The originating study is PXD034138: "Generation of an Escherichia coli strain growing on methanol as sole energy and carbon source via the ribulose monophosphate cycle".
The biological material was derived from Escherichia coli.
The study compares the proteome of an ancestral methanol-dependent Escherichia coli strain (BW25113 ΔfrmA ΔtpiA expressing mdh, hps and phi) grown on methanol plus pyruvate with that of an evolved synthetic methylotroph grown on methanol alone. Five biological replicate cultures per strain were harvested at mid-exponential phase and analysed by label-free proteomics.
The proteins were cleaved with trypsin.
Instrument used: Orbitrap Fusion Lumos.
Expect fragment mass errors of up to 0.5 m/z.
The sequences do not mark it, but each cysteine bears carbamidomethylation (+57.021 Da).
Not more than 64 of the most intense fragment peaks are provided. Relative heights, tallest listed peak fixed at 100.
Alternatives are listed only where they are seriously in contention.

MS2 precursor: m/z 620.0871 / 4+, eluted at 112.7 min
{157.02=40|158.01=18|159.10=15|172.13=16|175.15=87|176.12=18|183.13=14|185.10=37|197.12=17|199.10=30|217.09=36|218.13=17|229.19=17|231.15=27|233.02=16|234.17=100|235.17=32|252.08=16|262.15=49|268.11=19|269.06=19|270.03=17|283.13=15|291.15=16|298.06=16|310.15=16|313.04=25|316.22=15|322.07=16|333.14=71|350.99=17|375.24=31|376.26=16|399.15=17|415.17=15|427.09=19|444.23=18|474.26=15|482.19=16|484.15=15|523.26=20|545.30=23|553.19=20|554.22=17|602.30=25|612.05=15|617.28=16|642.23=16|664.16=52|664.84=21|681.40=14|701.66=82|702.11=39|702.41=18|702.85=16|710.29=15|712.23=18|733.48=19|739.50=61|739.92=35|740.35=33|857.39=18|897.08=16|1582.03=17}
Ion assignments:
175.15  y1+ +R
333.14  y3+ +GT
545.30  y5+ +PD
415.17  y7++ +KR
617.28  y11++
474.26  y13+++ +GE
664.16  y18+++
702.11  y19+++ +L
739.50  y20+++ +L
262.15  b2+ +NF
375.24  b3+ +L
316.22  y3-NH3+
234.17  a2+
Interpretation: NFLLTEALRGEGAYLKRPDGTR
ID confidence: 0.99
Modified residues: none
Intensity explained: 35%
Cleavages seen: 9 of 21
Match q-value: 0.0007
Organism: Escherichia coli
Observed mass: 2476.319 Da
Stretches of unproven order: N1-F2, T5-R9, G10-E11, G12-L15, K16-R17, P18-D19, G20-T21